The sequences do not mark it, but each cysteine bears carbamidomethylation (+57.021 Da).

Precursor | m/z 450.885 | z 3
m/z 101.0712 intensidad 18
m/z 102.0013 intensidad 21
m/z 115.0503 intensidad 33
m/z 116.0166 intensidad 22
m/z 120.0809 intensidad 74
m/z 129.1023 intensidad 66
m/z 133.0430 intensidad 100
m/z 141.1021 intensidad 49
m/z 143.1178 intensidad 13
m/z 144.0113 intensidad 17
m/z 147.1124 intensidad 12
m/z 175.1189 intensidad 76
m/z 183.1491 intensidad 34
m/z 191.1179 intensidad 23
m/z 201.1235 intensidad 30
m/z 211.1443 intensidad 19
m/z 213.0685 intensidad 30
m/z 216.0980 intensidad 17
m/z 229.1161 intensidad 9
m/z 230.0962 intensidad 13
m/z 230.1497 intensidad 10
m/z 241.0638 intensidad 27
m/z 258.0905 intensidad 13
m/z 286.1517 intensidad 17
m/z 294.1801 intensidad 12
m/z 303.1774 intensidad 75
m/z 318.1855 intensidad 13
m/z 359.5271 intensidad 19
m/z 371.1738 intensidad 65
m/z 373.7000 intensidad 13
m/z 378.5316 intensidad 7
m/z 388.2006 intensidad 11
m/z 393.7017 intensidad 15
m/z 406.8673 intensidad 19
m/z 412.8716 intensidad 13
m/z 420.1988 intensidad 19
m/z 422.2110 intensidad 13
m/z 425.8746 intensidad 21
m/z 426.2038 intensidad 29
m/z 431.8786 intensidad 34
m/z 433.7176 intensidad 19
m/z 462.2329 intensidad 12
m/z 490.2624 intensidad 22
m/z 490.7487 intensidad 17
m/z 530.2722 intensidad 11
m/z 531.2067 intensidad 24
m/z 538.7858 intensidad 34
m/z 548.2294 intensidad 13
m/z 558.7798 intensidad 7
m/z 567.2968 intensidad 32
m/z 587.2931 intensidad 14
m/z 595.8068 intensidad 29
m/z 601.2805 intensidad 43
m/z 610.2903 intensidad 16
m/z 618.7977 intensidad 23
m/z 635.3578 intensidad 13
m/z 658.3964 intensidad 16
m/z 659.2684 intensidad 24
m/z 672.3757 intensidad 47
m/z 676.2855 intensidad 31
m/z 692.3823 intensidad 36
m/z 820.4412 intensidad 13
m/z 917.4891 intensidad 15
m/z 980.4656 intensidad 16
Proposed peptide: CPLCQK(gg)FQR
Match confidence: 99%
Elemental formula: C56H91N19O16S2 | Calculated monoisotopic mass: 1349.6333 Da | Explained intensity: 37% | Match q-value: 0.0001 | Taxon: Mus musculus | Observed mass: 1349.633 Da | Stretches of unproven order: K6-F7
Annotated peaks: 133.0430 -> a1; 175.1189 -> y1; 303.1774 -> y2; 120.0809 -> imm F; 371.1738 -> b3; 692.3823 -> y4; 595.8068 -> y8++; 531.2067 -> b4; 659.2684 -> b5; 101.0712 -> imm Q; 286.1517 -> y2-NH3; 980.4656 -> y6; 587.2931 -> y8-NH3++; 258.0905 -> b2; 820.4412 -> y5; 230.0962 -> a2

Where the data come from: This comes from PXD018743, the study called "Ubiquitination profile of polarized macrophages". Taxonomy: Mus musculus. Sample conditions: material: macrophages; treatment: vehicle (PBS); extract: K-ε-GG ubiquitin remnant peptide enrichment. Protease used: trypsin. These are HCD spectra acquired on Q Exactive.